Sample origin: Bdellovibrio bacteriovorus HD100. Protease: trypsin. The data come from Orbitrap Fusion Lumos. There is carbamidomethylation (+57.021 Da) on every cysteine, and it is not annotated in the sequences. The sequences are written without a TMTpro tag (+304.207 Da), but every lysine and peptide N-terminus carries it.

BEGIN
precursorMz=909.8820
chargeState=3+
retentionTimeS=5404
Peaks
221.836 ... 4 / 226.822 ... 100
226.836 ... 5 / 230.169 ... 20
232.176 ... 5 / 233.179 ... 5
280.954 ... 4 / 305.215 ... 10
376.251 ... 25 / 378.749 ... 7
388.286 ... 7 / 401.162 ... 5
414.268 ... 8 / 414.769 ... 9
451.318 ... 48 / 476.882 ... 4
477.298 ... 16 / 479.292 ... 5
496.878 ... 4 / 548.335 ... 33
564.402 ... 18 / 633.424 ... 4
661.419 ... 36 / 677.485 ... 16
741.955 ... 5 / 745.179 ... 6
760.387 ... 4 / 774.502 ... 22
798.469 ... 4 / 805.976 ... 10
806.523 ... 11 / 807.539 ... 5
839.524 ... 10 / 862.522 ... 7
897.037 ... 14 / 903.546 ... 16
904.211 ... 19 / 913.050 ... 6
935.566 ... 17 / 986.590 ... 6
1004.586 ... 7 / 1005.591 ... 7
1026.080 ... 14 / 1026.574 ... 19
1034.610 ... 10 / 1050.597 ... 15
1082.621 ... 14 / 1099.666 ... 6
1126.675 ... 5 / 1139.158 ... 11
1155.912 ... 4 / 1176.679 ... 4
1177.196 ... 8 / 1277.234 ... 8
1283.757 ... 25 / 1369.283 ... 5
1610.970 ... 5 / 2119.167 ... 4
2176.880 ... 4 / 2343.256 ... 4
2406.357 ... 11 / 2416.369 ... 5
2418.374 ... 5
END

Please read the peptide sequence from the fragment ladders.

In neutral form, the 3+ precursor at m/z 909.8820 has a mass of 2726.624 Da.

y series from the C-terminal end, starting value H2O + H+ (19.018):
y1 451.318: +432.300 = K(+304.21)
y2 564.402: +113.084 = L/I
y3 677.485: +113.083 = L/I
y4 806.523: +129.038 = E
y5 935.566: +129.043 = E
y6 1050.597: +115.031 = D
y8 1610.970: +560.373 = tentatively K(+304.21) + Q, order unknown
Subtract the last y ion from the whole peptide (MH+): 1116.66 = an unresolved gap

Reading from the N-terminal end, the b series starts at a proton (1.007):
b1 376.251: +375.244 = A with the terminal +304.21
b2 477.298: +101.047 = T
b3 548.335: +71.037 = A
b4 661.419: +113.084 = L/I
b5 774.502: +113.083 = L/I
b6 903.546: +129.044 = E
b7 1004.586: +101.040 = T

From b 1004.586, y 1610.970 and the neutral mass: 113.08 = L/I

From these steps alone: ATALLETL{560.373}DEELLK. L stands for leucine or isoleucine, which have the same mass.

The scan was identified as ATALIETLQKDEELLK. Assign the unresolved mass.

The gap of 560.373 is QK[TMTpro], calculated 560.361.
Total: 2726.625 Da calculated, 2726.624 Da from the precursor.

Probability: 0.99
Peaks accounted for: 451.318 -> y1 | 661.419 -> b4 | 548.335 -> b3 | 376.251 -> b1 | 774.502 -> b5 | 1026.574 -> b13^2 13C | 904.211 -> parent-17^3 | 564.402 -> y2 | 935.566 -> y5 | 677.485 -> y3 | 903.546 -> b6 | 477.298 -> b2 | 1050.597 -> y6 | 1082.621 -> b14^2 | 897.037 -> b11^2 | 1026.080 -> b13^2 | 1139.158 -> b15^2 | 806.523 -> y4 | 839.524 -> b10^2 | 305.215 -> tag ion | 805.976 -> y8^2 | 862.522 -> y9^2 | 1005.591 -> b7 13C | 1004.586 -> b7 | 1099.666 -> b8-18 | 913.050 -> y10^2 | 986.590 -> b7-18 | 741.955 -> y7^2 | 1610.970 -> y8 | 1176.679 -> y15^2 | 633.424 -> a4